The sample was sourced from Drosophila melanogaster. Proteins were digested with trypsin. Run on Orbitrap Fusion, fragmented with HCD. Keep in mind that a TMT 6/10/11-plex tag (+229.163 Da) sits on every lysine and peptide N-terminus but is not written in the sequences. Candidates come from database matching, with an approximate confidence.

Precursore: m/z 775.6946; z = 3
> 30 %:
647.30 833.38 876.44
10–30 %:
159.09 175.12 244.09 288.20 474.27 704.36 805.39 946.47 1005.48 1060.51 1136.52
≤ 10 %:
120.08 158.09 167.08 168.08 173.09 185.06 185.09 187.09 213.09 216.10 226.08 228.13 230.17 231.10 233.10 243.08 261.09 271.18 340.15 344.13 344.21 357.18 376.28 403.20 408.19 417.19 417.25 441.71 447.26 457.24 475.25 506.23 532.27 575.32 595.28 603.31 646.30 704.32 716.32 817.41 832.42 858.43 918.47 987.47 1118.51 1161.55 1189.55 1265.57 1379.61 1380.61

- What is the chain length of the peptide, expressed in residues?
  It has 18 residues.

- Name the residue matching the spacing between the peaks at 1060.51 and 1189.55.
  Taking the difference yields 129.04, in agreement with glutamate (E), residue mass 129.04.

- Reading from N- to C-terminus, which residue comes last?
  R (arginine).

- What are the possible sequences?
  NMGDWLNEMETATEGELR (almost certain)

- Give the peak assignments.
  m/z 175.12: y_1
m/z 288.20: y_2
m/z 417.25: y_3
m/z 474.27: y_4
m/z 603.31: y_5
m/z 704.36: y_6
m/z 876.44: y_8
m/z 1005.48: y_9
m/z 1136.52: y_10
m/z 1265.57: y_11
m/z 1379.61: y_12
m/z 344.21: b_1
m/z 475.25: b_2
m/z 532.27: b_3
m/z 647.30: b_4
m/z 833.38: b_5
m/z 946.47: b_6
m/z 1060.51: b_7
m/z 1189.55: b_8
m/z 158.09: y_1-NH3
m/z 271.18: y_2-NH3
m/z 858.43: y_8-H2O
m/z 987.47: y_9-H2O
m/z 1118.51: y_10-H2O
m/z 457.24: b_2-H2O
m/z 447.26: a_2
m/z 805.39: a_5
m/z 918.47: a_6
m/z 1161.55: a_8
m/z 173.09: int. TA
m/z 213.09: int. ET-H2O
m/z 216.10: int. NE-CO
m/z 226.08: int. NE-H2O
m/z 228.13: int. LN
m/z 231.10: int. ET
m/z 233.10: int. EM-CO
m/z 243.08: int. EM-H2O
m/z 244.09: int. NE
m/z 261.09: int. EM
m/z 357.18: int. LNE
m/z 159.09: W immonium
m/z 230.17: whole tag
m/z 1380.61: y_12 13C